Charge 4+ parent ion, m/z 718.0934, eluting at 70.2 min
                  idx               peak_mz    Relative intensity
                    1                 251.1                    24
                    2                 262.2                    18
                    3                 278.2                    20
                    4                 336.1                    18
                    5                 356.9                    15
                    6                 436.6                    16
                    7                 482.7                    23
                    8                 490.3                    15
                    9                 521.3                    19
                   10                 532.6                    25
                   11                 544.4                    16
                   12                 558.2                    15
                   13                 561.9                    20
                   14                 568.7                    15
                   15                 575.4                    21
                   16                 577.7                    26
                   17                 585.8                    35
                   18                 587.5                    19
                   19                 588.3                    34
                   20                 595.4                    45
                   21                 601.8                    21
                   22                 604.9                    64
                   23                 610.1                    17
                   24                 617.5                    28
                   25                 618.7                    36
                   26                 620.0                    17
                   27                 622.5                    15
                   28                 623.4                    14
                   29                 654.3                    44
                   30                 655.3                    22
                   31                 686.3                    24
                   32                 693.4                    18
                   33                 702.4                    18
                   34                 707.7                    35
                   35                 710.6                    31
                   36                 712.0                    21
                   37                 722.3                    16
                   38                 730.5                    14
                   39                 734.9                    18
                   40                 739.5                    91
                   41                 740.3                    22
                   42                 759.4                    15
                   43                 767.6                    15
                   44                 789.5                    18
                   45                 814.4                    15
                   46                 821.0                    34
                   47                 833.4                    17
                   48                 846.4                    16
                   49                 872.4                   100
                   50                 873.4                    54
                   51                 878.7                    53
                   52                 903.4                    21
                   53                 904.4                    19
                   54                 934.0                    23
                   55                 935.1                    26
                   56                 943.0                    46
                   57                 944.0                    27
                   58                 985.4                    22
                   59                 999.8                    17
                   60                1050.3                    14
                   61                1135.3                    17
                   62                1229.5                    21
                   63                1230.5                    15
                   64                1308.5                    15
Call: IHGISSYNIEDYGLATASM[Oxidation]HGSGLTMK (confidence 75%); alternatively IHGISSYNIEDYGLATASMHGSGLTM[Oxidation]K (confidence 20%)
Too few site-determining ions to place the modification firmly.
Source protein: 2,4-diaminopentanoate dehydrogenase C-terminal domain-containing protein (HMPREF0389_01077, D6GQV1) | Residues: 155-181 | Organism: Filifactor alocis
Annotation for the leading candidate: 278.2 is y2; 693.4 is y7; 532.6 is y10++; 1135.3 is y11; 618.7 is y12++; 654.3 is y13++; 710.6 is y14++; 739.5 is y15++; 821.0 is y16++; 878.7 is y17++; 943.0 is y18++; 999.8 is y19++; 251.1 is b2; 595.4 is b6; 872.4 is b8; 985.4 is b9; 1229.5 is b11; 903.4 is b17++; 436.6 is b8++ or y13+++; 873.4 is b8 iso1; 1230.5 is b11 iso1

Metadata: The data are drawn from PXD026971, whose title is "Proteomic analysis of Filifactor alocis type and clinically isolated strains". Sample from Filifactor alocis. Proteins were subjected to digestion with trypsin. Fragmentation was carried out by HCD, with Orbitrap Fusion as the instrument. MS2 resolution: low (0.5 m/z tolerance).